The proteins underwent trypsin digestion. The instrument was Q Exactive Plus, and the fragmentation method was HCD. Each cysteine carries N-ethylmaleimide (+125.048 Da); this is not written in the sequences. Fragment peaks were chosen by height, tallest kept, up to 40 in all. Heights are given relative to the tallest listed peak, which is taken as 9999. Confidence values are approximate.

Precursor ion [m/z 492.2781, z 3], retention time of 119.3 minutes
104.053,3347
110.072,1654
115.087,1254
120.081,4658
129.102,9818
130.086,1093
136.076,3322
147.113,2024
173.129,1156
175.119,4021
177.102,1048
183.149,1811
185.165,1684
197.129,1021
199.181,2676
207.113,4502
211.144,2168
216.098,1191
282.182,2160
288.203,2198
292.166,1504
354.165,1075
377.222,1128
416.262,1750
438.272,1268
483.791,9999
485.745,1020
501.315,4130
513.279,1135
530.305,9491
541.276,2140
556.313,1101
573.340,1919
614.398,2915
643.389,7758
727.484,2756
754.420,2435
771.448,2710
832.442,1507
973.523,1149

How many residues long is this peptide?
12 residues in total.

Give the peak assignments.
y1 = 175.12; y2 = 288.20; y3 = 416.26; y4 = 530.31; y5 = 643.39; y6 = 771.45; y8 = 973.52; b2 = 292.17; b5 = 573.34; b7 = 832.44; y4-NH3 = 513.28; y6-NH3 = 754.42; b5-NH3 = 556.31; int PL-CO = 183.15; int PL = 211.14; int PLA = 282.18; immonium M = 104.05; immonium Y = 136.08

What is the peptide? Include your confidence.
YKPLAMQINQLR (98%)

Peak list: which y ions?
y1, y2, y3, y4, y5, y6 and y8.

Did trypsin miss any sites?
No.

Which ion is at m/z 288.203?
That's y2 at m/z 288.203, in other words the last 2 residues (LR), charge 1+.

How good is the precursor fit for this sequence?
The expected m/z is 492.2781, making the error -0.1 ppm.